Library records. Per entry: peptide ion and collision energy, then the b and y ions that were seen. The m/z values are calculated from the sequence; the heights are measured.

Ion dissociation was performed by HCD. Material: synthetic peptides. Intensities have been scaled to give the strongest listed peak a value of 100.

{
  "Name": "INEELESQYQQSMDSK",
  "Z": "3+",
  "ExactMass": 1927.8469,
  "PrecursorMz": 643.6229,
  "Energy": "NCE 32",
  "peaks": [[147.113, 69, "y1"], [175.090, 1, "y3 2+"], [228.134, 51, "b2"], [234.145, 97, "y2"], [348.155, 7, "y6 2+"], [349.172, 34, "y3"], [357.177, 30, "b3"], [412.184, 8, "y7 2+"], [480.212, 39, "y4"], [486.219, 67, "b4"], [493.716, 5, "y8 2+"], [557.745, 8, "y9 2+"], [567.244, 100, "y5"], [599.304, 38, "b5"], [695.303, 74, "y6"], [728.346, 25, "b6"], [815.378, 5, "b7"], [823.361, 61, "y7"], [943.437, 11, "b8"], [986.425, 53, "y8"], [1114.483, 3, "y9"], [1201.515, 20, "y10"], [1330.558, 2, "y11"], [1443.642, 1, "y12"]]
}

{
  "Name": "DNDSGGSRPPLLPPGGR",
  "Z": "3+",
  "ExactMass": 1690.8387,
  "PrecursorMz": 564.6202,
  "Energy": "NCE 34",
  "peaks": [[175.119, 9, "y1"], [193.611, 3, "y4 2+"], [230.077, 26, "b2"], [232.140, 1, "y2"], [242.137, 23, "y5 2+"], [289.162, 2, "y3"], [345.104, 12, "b3"], [386.215, 28, "y4"], [403.748, 1, "y8 2+"], [432.136, 2, "b4"], [452.274, 10, "y9 2+"], [483.267, 66, "y5"], [492.212, 2, "b10 2+"], [530.325, 3, "y10 2+"], [573.841, 5, "y11 2+"], [596.352, 11, "y6"], [602.352, 20, "y12 2+"], [605.297, 25, "b12 2+"], [630.862, 100, "y13 2+"], [674.378, 91, "y14 2+"], [709.436, 3, "y7"], [731.892, 58, "y15 2+"], [788.913, 1, "y16 2+"], [789.312, 2, "b8"], [806.488, 6, "y8"], [903.541, 28, "y9"], [1096.502, 6, "b11"], [1209.586, 3, "b12"]]
}

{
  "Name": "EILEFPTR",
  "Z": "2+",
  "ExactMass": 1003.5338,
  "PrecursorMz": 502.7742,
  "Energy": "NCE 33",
  "peaks": [[175.119, 18, "y1"], [243.134, 50, "b2"], [260.648, 3, "y4 2+"], [276.167, 3, "y2"], [356.218, 2, "b3"], [373.219, 58, "y3"], [520.288, 100, "y4"], [632.329, 5, "b5"], [649.330, 72, "y5"], [762.414, 90, "y6"], [875.499, 2, "y7"]]
}